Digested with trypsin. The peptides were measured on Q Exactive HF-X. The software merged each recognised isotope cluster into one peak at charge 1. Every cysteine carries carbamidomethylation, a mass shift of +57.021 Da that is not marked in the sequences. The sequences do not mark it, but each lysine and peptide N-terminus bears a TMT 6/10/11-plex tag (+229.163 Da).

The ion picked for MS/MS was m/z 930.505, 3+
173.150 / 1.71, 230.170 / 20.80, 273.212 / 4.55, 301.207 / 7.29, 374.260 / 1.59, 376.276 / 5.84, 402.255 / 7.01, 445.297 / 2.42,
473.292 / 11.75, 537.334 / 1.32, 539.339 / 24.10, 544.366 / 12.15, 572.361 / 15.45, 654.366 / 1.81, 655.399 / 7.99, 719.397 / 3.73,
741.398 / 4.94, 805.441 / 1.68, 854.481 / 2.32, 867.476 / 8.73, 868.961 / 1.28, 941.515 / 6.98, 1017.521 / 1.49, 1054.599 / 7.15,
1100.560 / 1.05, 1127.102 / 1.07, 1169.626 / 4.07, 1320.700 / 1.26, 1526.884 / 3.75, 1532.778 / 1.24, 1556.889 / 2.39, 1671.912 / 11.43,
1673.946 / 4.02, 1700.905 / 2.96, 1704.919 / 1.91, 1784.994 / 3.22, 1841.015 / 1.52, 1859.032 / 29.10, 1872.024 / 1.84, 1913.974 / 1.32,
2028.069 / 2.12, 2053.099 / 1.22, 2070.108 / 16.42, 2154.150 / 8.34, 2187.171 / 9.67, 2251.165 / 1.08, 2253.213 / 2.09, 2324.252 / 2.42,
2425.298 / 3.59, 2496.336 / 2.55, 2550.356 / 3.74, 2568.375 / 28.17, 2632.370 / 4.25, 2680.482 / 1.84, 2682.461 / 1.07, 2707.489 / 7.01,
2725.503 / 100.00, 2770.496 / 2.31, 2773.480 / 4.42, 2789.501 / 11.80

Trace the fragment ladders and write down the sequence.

The precursor sits at m/z 930.505 with charge 3+, so the neutral mass is 2788.493 Da.

y ions, from the C-terminus, starting at water plus a proton (19.018):
y1 376.276: +357.258 = K(+229.16)
y2 539.339: +163.063 = Y
y3 654.366: +115.027 = D
y4 741.398: +87.032 = S
y5 854.481: +113.083 = L/I
y6 941.515: +87.034 = S
y7 1054.599: +113.084 = L/I
y8 1169.626: +115.027 = D
y9 1526.884: +357.258 = K(+229.16)
y10 1673.946: +147.062 = F
y12 1859.032: +185.086 = a gap that may be A + N, or G + Q (this step gives no order)
Gap from the last y ion to MH+: 930.47 = a stretch that the mass alone does not identify

The b series is read from the N-terminus and starts from a proton (1.007):
b1 301.207: +300.200 = A with the terminal +229.16
b2 402.255: +101.048 = T
b3 473.292: +71.037 = A
b4 572.361: +99.069 = V
b5 719.397: +147.036 = M(+15.99)
b ion 2251.165: +1531.768 = a stretch that the mass alone does not identify
Beyond the last b ion, up to the whole peptide (MH+, less water): 520.32 = a gap that may be K(+229.16) + Y (this step gives no order)

b 719.397 plus y 1859.032 differs from the neutral mass plus two protons by 212.08 = a gap that may be D + P (this step gives no order)

Combined: ATAVM[+15.9949][gap 212.08][gap 185.086]FKDLSLSDYK. These steps give only the mass of each gap. Leu and Ile weigh the same, so both are written L.

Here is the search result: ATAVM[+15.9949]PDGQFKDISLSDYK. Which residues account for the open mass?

212.08: PD, 212.080 by calculation
185.086: GQ, 185.080 by calculation
The whole peptide comes to 2788.493 Da, against 2788.493 measured.

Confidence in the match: very high
Explained peaks: 230.170 (whole tag) | 273.212 (a1+) | 301.207 (b1+) | 374.260 (a2+) | 376.276 (y1+) | 402.255 (b2+) | 445.297 (a3+) | 473.292 (b3+) | 539.339 (y2+) | 544.366 (a4+) | 572.361 (b4+) | 654.366 (y3+) | 655.399 (b5-CH4SO+) | 719.397 (b5+) | 741.398 (y4+) | 854.481 (y5+) | 867.476 (b7-CH4SO+) | 941.515 (y6+) | 1054.599 (y7+) | 1169.626 (y8+) | 1526.884 (y9+) | 1556.889 (b11-CH4SO+) | 1671.912 (b12-CH4SO+) | 1673.946 (y10+) | 1784.994 (y11-NH3+) | 1841.015 (y12-H2O+) | 1859.032 (y12+) | 1872.024 (b14-CH4SO+) | 2053.099 (y14-H2O+) | 2154.150 (y15-CH4SO+) | 2187.171 (b17-CH4SO+) | 2251.165 (b17+) | 2253.213 (y16-CH4SO+) | 2324.252 (y17-CH4SO+) | 2425.298 (y18-CH4SO+) | 2789.501 (prec+)